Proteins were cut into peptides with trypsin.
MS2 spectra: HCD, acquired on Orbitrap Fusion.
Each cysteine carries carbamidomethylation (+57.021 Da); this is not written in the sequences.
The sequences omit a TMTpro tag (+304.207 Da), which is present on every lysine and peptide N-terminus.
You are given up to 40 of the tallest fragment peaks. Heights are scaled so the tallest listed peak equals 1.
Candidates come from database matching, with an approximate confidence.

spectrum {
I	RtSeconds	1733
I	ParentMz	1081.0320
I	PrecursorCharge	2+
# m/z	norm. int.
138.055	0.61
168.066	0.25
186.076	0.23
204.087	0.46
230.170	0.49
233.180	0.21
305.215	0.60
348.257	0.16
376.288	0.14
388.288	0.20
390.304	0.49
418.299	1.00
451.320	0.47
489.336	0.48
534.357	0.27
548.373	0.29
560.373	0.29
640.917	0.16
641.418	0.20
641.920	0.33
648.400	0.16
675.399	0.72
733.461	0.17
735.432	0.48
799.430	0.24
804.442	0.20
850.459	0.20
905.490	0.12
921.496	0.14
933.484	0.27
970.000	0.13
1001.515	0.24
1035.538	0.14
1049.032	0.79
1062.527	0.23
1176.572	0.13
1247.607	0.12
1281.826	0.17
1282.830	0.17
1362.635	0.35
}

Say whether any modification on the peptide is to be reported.
Yes; oxidation on M13.

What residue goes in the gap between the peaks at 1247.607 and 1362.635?
The residue matching the gap of 115.028 is aspartate (D), residue mass 115.027.

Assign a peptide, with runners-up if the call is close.
LAADEEENADSNM(ox)K [0.99]

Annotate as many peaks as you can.
whole tag (305.215), a1 (390.304), b1 (418.299), y1 (451.320), b2 (489.336), y2-CH4SO (534.357), b3 (560.373), y3-CH4SO (648.400), b4 (675.399), y4-CH4SO (735.432), y4 (799.430), b5 (804.442), y5-CH4SO (850.459), a6 (905.490), y6-CH4SO (921.496), b6 (933.484), y7-CH4SO (1035.538), precursor-CH4SO++ (1049.032), b7 (1062.527), b8 (1176.572), b9 (1247.607), b10 (1362.635)

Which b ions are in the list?
b1, b2, b3, b4, b5, b6, b7, b8, b9 and b10.